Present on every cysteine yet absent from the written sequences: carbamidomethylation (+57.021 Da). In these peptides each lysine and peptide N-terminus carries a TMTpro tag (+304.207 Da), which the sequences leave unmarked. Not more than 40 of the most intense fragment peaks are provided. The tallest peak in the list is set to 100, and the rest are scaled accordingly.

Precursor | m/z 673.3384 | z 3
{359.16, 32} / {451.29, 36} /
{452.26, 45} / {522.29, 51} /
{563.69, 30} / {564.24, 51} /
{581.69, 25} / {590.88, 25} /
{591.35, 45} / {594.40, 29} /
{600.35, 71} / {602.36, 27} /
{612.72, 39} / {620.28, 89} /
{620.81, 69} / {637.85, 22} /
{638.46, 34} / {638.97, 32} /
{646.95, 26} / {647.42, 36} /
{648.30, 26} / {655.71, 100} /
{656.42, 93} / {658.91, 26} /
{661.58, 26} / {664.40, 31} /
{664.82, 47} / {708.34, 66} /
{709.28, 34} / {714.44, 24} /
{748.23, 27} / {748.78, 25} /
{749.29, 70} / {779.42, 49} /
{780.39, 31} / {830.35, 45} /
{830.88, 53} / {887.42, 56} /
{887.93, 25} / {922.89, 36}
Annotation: 359.16 [y3 +LAR], 522.29 [y4 +Y], 708.34 [y6 +DA], 779.42 [y7 +A], 564.24 [b7^2], 620.28 [b8^2 +L], 655.71 [b9^2 +A], 749.29 [b11^2 +DA], 830.88 [b12^2 +Y], 887.42 [b13^2 +L], 922.89 [b14^2 +A], 646.95 [b9-18^2], 709.28 [y6 M+1], 780.39 [y7 M+1]
Best match: TEADFEELADAYLAR, 90%
Mods: only the fixed ones; Chemical formula: C83[13C]7H137N19[15N]2O31; Bonds covered: 7 of 14; Protein match: Adenine deaminase (KY5_2662c, A0A291Q7C1); Position in protein: 65-79; Stretches of unproven order: T1-E7, D10-A11

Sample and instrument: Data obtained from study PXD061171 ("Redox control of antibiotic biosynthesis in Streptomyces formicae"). Taxonomy: Streptomyces formicae. Sample details: material: whole-cell biomass; medium: SFM agar; time: 5 days growth. Digestion: trypsin. Precursors were fragmented using CID; instrument: Orbitrap Eclipse. Fragment tolerance: 0.5 m/z.